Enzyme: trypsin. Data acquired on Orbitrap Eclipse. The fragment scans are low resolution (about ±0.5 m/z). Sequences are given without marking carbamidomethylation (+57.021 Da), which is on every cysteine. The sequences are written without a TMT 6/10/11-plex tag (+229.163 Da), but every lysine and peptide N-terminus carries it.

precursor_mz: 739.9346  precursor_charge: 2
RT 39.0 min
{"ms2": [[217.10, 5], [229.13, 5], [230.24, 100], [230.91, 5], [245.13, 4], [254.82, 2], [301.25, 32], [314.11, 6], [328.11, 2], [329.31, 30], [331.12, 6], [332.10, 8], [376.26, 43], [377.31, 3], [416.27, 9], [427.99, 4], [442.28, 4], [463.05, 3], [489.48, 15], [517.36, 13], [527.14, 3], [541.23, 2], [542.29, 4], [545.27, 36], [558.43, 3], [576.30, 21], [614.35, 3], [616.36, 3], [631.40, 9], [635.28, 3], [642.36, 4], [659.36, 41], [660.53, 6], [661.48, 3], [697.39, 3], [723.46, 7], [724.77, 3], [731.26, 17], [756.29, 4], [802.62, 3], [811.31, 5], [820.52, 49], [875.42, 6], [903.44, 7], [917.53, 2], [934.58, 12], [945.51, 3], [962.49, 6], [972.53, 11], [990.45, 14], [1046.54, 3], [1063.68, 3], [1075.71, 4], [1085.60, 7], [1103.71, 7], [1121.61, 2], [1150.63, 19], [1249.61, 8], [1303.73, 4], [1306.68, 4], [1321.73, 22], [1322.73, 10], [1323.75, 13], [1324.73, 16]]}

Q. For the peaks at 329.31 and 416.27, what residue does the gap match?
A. With a residue mass of 87.03, serine (S) matches the gap of 86.96.

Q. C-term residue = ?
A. Lysine, symbol K.

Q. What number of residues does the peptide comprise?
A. 9 residues.

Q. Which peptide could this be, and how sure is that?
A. {"VSENPFSIK": 0.99}

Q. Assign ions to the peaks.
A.
* 376.26 = y1
* 489.48 = y2
* 576.30 = y3
* 723.46 = y4
* 820.52 = y5
* 934.58 = y6
* 1063.68 = y7
* 1150.63 = y8
* 329.31 = b1
* 416.27 = b2
* 545.27 = b3
* 659.36 = b4
* 756.29 = b5
* 903.44 = b6
* 990.45 = b7
* 1103.71 = b8
* 558.43 = y3-18
* 802.62 = y5-18
* 917.53 = y6-17
* 1046.54 = y7-17
* 642.36 = b4-17
* 972.53 = b7-18
* 1085.60 = b8-18
* 301.25 = a1
* 517.36 = a3
* 631.40 = a4
* 962.49 = a7
* 731.26 = prec-18^2
* 377.31 = y1 isotope
* 660.53 = b4 isotope

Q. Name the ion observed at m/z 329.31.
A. The ion observed at m/z 329.31 is b1. It represents the first residue (V), charge 1+.

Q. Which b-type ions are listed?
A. b1, b2, b3, b4, b5, b6, b7 and b8.

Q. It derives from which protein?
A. Sucrase-isomaltase, intestinal (Sis, F8VQM5), residues 184 to 192.